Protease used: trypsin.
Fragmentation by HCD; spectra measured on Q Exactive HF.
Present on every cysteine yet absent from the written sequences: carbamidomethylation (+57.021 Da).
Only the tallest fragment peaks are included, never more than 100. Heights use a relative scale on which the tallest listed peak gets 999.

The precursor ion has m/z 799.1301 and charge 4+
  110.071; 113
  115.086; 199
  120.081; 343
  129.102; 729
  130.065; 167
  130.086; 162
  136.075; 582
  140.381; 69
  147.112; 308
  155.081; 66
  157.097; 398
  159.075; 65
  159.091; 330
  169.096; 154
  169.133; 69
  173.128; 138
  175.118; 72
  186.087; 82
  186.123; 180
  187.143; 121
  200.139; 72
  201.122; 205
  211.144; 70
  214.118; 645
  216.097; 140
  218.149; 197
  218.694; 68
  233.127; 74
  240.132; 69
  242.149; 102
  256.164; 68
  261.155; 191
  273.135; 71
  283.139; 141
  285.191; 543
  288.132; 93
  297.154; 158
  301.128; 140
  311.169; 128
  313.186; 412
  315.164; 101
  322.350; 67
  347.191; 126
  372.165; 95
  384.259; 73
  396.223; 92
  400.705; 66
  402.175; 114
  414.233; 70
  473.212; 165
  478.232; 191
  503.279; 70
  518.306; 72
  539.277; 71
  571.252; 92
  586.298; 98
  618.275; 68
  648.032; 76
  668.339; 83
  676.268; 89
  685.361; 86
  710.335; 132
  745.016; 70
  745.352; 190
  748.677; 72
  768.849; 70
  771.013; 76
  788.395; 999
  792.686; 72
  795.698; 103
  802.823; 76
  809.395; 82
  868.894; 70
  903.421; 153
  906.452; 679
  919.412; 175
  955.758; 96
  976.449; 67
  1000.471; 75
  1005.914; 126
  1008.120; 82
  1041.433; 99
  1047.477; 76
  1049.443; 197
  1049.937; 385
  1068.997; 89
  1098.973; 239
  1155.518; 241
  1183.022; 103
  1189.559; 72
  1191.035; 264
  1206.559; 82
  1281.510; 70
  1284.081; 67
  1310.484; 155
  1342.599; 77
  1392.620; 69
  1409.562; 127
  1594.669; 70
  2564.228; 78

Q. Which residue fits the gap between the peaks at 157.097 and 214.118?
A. Peak-to-peak difference 57.021; matches glycine (G), residue mass 57.021.

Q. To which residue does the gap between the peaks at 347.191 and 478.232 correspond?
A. Taking the difference yields 131.041, in agreement with methionine (M), residue mass 131.040.

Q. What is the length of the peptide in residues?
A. Number of residues: 29.

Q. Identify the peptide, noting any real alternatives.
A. VGGVVTNWALVAQNHHTQSCMDPNVMEAK (0.98)

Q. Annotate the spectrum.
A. [(110.071, "imm(H)"), (129.102, "a2"), (130.086, "y1-NH3"), (147.112, "y1"), (157.097, "b2"), (159.091, "imm(W)"), (186.123, "a3"), (200.139, "y2-H2O"), (201.122, "y2-NH3"), (214.118, "b3"), (218.149, "y2"), (256.164, "int. GVV"), (285.191, "a4"), (297.154, "int. VTN-H2O"), (311.169, "int. PNV"), (313.186, "b4"), (315.164, "int. VTN"), (347.191, "y3"), (372.165, "int. NWA"), (402.175, "int. TNW"), (414.233, "int. VVTN"), (473.212, "int. TNWA"), (478.232, "y4"), (571.252, "int. PNVME"), (788.395, "y7"), (903.421, "y8"), (1049.443, "y18^2"), (1049.937, "y18^2 isotope"), (1098.973, "y19^2"), (1155.518, "y20^2"), (1191.035, "y21^2"), (1281.510, "y11"), (1284.081, "y22^2")]